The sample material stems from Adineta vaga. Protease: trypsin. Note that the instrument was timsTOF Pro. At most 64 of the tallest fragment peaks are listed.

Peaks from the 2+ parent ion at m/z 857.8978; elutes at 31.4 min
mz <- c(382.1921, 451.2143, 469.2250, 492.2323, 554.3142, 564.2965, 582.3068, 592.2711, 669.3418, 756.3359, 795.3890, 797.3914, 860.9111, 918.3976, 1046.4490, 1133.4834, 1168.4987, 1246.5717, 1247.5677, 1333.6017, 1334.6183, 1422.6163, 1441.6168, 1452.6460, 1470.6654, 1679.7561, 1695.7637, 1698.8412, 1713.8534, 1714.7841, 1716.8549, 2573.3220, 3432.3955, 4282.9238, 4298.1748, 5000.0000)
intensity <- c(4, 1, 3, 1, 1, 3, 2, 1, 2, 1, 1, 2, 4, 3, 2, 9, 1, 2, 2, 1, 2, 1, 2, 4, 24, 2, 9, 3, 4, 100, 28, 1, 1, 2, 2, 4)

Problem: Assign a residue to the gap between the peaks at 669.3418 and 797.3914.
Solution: The difference is 128.0496, which corresponds to glutamine (Q), residue mass 128.0586.

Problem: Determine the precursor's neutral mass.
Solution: It is 1713.781 Da, since (m/z − 1.00728) × 2 gives that value.

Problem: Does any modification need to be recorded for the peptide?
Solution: The answer is no.

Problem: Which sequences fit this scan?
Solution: MIHSISQYYNSSER, confident, 99%

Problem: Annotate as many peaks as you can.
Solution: b3 = 382.19, b4-H2O = 451.21, b4 = 469.23, a5 = 554.31, b5-H2O = 564.30, b5 = 582.31, y5 = 592.27, b6 = 669.34, b7 = 797.39, y7 = 918.40, y8 = 1046.45, y9 = 1133.48, y10 = 1246.57, y10 iso1 = 1247.57, y11 = 1333.60, y12-H2O = 1452.65, y12 = 1470.67, precursor = 1714.78

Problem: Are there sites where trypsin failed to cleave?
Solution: Missed cleavages: none.

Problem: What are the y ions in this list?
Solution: y5, y7, y8, y9, y10, y11 and y12.